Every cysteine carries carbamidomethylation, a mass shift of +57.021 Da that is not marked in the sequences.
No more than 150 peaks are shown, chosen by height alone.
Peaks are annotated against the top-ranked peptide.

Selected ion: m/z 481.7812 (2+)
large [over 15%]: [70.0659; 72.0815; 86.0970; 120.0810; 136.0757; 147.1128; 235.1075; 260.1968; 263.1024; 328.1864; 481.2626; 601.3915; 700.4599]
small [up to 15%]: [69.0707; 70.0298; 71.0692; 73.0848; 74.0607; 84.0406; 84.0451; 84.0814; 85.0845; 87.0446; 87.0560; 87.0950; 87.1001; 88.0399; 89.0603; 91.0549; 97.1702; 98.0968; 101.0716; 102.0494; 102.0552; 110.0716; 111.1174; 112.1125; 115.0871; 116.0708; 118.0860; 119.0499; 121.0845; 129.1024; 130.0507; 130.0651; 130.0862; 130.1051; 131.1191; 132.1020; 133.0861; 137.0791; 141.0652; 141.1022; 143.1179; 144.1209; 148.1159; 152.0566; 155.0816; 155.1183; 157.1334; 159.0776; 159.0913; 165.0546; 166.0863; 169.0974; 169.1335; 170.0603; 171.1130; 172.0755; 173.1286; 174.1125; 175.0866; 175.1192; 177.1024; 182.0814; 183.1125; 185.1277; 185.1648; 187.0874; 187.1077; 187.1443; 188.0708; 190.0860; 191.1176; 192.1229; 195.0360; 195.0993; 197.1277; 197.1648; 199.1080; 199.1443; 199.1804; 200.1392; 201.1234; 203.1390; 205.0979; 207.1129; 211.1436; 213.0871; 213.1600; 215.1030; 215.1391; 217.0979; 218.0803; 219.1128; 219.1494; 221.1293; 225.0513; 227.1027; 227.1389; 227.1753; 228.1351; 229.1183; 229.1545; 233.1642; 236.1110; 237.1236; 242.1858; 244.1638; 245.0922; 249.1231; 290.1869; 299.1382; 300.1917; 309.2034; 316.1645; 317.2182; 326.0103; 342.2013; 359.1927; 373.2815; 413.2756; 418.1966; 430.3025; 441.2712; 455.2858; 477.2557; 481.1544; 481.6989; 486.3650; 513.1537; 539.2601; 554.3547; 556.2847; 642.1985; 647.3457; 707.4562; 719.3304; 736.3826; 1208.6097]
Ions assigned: 147.1128 [y1 +K], 260.1968 [y2 +I], 373.2815 [y3 +I], 486.3650 [y4 +L], 601.3915 [y5 +D], 700.4599 [y6 +V], 263.1024 [b2 +DF], 129.1024 [y1-18], 130.0862 [y1-17], 242.1858 [y2-18], 245.0922 [b2-18], 88.0399 [a1], 235.1075 [a2], 187.1077 [int(VD-28)], 199.1804 [int(LI-28)], 201.1234 [int(DL-28)], 215.1030 [int(VD)], 227.1753 [int(LI)], 229.1183 [int(DL)], 328.1864 [int(VDL)], 342.2013 [int(DLI)], 441.2712 [int(VDLI)], 455.2858 [int(DLII)], 72.0815 [imm(V)], 84.0814 [imm(K-17)], 86.0970 [imm(L/I)], 120.0810 [imm(F)], 73.0848 [imm(V) M+1], 85.0845 [imm(K-17) M+1], 121.0845 [imm(F) M+1], 148.1159 [y1 M+1], 236.1110 [a2 M+1]
Interpretation: DFVDLIIK
How sure: very high
Modified residues: none | Formula: C46H75N9O13 | Calculated mass: 961.5484 Da | Backbone bonds with an ion: 6 of 7 | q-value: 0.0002 | Species: Mus musculus | Precursor neutral mass: 961.548 Da

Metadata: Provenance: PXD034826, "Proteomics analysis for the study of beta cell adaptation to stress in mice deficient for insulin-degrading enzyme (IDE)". The sample derives from Mus musculus. Sample conditions: strain: NOD; material: pancreatic islets. Proteolysis was carried out with trypsin. The instrument was timsTOF. Where isotope peaks gave a fragment's charge, it was converted to its singly charged m/z.